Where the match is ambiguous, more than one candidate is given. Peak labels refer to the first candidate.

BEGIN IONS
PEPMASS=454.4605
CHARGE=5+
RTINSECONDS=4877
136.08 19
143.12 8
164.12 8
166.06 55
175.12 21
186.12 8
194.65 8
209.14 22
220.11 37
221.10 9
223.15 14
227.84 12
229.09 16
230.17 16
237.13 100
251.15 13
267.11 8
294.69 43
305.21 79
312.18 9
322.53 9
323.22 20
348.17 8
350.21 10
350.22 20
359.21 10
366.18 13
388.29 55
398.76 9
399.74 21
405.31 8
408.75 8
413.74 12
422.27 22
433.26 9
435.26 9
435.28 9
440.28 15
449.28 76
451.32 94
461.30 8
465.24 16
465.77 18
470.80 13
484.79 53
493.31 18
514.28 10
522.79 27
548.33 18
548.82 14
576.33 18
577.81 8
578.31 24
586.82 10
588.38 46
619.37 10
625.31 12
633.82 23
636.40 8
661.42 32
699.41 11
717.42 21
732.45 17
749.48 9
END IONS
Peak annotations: y1 +K[+304.2071] = 451.32; y2 +H = 588.38; y2²⁺ = 294.69; y3 +E = 717.42; y3²⁺ = 359.21; y4²⁺ +V = 408.75; y5²⁺ +N = 465.77; y6²⁺ +N = 522.79; y7²⁺ +Q = 586.82; b2 +VH = 237.13; b3 +L = 350.22; b4 +D = 465.24; b5²⁺ +K[+304.2071] = 449.28; b6²⁺ +A = 484.79; b7²⁺ +Q = 548.82; y3-H2O = 699.41; y3-H2O²⁺ = 350.21; y4-H2O²⁺ = 399.74; y6-NH3²⁺ = 514.28; y7-H2O²⁺ = 577.81; y7-NH3²⁺ = 578.31; a2 = 209.14; HL-CO internal = 223.15; NN internal = 229.09; HL internal = 251.15; EH internal = 267.11; HLD internal = 366.18; DK[+304.2071] internal = 548.33; DK[+304.2071]A internal = 619.37; LDK[+304.2071] internal = 661.42; LDK[+304.2071]A internal = 732.45; tag ion = 305.21
Putative peptide: VHLDK[+304.2071]AQQNNVEHK[+304.2071]
Confidence: confident
Elemental formula: C86[13C]14H164N26[15N]4O29
Monoisotopic mass: 2267.2632 Da
Error: +1.3 ppm
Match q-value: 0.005

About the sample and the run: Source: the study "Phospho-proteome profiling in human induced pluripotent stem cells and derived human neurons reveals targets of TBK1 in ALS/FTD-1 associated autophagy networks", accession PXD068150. Sample origin: Homo sapiens. Sample details: method: TMTpro 18-plex, Orbitrap HCD MS2. For digestion, trypsin was used. The spectra were recorded with HCD fragmentation.